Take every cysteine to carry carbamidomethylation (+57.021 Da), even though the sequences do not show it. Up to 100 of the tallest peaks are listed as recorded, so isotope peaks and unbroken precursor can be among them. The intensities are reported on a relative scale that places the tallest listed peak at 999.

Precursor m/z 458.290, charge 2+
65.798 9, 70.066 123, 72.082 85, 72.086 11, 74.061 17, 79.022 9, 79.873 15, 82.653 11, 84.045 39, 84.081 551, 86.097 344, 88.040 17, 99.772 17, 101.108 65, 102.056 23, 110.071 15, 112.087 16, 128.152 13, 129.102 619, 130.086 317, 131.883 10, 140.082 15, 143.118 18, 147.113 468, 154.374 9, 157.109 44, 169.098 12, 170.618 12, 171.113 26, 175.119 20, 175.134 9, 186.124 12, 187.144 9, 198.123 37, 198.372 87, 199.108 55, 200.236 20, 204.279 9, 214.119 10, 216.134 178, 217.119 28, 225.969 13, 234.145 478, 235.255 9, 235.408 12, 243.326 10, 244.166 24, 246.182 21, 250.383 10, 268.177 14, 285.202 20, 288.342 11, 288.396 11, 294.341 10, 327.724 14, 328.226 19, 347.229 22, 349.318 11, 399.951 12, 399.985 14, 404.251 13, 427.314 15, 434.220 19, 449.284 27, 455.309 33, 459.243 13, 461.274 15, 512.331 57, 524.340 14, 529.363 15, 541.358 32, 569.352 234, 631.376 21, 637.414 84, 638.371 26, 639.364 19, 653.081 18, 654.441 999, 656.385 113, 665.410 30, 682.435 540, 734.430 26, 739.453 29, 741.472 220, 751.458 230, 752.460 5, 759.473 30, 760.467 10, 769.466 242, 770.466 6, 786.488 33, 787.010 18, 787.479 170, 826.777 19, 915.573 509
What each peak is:
y1	147.113
y2	234.145
y3	347.229
y4	404.251
y5	461.274
y7	631.376
y8	759.473
b2	285.202
b4	455.309
b5	512.331
b6	569.352
b7	682.435
b8	769.466
y1-H2O	129.102
y1-NH3	130.086
y2-H2O	216.134
y2-NH3	217.119
b2-NH3	268.177
b7-NH3	665.410
b8-H2O	751.458
a4	427.314
a6	541.358
a7	654.441
a8	741.472
parent-H2O²⁺	449.284
parent	915.573
int GL-CO	143.118
int GL	171.113
int KG	186.124
immonium K-NH3	84.081
immonium L/I	86.097
immonium K	101.108
immonium R-NH3	112.087
b8-H2O 13C	752.460
b8 13C	770.466
Peptide: RKGLGGLSK
Estimated probability: 0.99
PTMs: none; Chemical formula: C39H74N14O11; Calculated mass: 914.5661 Da; Bond coverage: 7 of 8; Observed mass: 914.565 Da; Order not fixed by the main ion series: G3-L4

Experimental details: Organism of origin: Schistosoma mansoni. Experimental condition: material: esophageal fragment; time: adult, 45 days after mouse infection. The proteins underwent trypsin digestion.